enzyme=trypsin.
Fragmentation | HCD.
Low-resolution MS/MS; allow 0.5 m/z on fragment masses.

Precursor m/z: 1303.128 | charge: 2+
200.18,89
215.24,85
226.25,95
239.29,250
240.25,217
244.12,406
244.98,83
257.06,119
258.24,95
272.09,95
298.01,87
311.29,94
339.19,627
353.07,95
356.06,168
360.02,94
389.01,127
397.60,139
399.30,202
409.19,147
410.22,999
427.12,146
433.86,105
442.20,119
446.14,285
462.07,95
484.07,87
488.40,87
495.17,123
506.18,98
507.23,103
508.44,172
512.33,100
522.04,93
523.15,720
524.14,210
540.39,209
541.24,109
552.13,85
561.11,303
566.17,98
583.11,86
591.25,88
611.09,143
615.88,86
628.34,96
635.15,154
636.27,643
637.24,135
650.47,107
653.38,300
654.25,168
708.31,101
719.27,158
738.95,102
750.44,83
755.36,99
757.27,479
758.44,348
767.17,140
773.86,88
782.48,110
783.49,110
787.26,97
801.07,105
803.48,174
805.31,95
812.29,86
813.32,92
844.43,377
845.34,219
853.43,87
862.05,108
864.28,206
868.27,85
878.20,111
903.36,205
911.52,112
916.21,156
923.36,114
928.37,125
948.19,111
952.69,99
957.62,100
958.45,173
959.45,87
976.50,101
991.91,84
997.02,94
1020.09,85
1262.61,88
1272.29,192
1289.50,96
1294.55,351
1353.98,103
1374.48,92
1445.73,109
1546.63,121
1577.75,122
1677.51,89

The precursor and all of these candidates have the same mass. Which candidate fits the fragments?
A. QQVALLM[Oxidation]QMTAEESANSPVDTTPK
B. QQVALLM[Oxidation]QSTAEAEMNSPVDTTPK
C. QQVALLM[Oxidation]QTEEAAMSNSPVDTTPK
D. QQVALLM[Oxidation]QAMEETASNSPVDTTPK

A (QQVALLM[Oxidation]QMTAEESANSPVDTTPK). b and y ions that find a matching peak: 19 for A, 16 for B, 15 for C and 16 for D.

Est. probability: 99%
Peak identities: y(2) at 244.12, b(2) at 257.06, b(3)-NH3 at 339.19, b(3) at 356.06, b(4)-H2O at 409.19, b(4)-NH3 at 410.22, b(4) at 427.12, y(4) at 446.14, a(5) at 512.33, b(5)-NH3 at 523.15, b(5)-NH3 isotope at 524.14, b(5) at 540.39, y(5) at 561.11, b(6)-NH3 at 636.27, b(6)-NH3 isotope at 637.24, b(6) at 653.38, b(6) isotope at 654.25, y(7) at 757.27, y(15)^2 at 773.86, b(7)-H2O at 782.48, b(7)-NH3 at 783.49, y(8) at 844.43, y(8) isotope at 845.34, y(17)^2 at 903.36, b(8)-NH3 at 911.52, b(8) at 928.37, y(9) at 958.45, y(9) isotope at 959.45, p-H2O^2 at 1294.55, y(13) at 1374.48, y(14) at 1445.73, y(15) at 1546.63